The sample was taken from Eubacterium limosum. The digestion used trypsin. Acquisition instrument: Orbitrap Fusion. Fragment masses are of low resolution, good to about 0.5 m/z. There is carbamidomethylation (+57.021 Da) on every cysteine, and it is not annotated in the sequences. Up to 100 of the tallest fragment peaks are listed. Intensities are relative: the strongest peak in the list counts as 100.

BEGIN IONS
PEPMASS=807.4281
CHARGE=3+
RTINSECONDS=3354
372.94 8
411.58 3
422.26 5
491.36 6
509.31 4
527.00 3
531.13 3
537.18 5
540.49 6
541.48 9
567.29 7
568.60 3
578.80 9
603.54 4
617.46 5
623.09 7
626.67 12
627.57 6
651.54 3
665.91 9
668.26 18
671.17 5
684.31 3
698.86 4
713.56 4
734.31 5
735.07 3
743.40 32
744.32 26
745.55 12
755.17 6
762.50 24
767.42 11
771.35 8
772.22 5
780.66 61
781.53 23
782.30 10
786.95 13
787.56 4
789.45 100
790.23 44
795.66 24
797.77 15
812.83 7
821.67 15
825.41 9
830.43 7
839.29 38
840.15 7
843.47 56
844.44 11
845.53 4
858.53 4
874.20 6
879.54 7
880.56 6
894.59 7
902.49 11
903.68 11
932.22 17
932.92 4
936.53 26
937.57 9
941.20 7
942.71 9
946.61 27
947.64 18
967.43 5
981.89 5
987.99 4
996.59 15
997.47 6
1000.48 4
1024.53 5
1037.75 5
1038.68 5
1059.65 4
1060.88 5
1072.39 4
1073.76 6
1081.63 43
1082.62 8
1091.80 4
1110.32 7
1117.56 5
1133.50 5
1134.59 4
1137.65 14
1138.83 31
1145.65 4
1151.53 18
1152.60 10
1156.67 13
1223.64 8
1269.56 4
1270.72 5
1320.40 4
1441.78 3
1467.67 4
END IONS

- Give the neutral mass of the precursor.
  In daltons, 2419.262, from (m/z − 1.00728) × 3.

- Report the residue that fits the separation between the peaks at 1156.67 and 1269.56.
  Peak-to-peak difference 112.89; matches leucine or isoleucine (L/I), residue mass 113.08.

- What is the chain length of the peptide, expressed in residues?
  Number of residues: 23.

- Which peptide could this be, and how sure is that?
  IQGIGAGFVPDTLNTGVYDEIIK
Conf.: confident, 99%
Alternative assignments: none in contention

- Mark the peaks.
  540.49: b6
578.80: b12^2
617.46: y5
762.50: y6-H2O or b16-H2O^2
771.35: b16^2
780.66: y6
781.53: y6 isotope
789.45: y14^2
825.41: b9-H2O
839.29: y15^2
843.47: b9
844.44: b9 isotope
879.54: y7
902.49: b18^2
932.22: y17-H2O^2
936.53: y8
937.57: y8 isotope
941.20: y17^2
1024.53: b20^2
1137.65: b22^2
1151.53: y10
1152.60: y10 isotope
1156.67: b12
1269.56: b13

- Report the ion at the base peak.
  For m/z 789.45, the assignment is y14^2: the last 14 residues (PDTLNTGVYDEIIK), charge 2+.

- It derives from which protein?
  Cysteine synthase (B2M23_08270, A0AAC9QTX2), residues 223 to 245; it is shared, with other genes numbering 2.

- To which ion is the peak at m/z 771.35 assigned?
  The peak at m/z 771.35 is assigned to b16^2, which represents the first 16 residues (IQGIGAGFVPDTLNTG), charge 2+.

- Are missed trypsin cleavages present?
  Zero.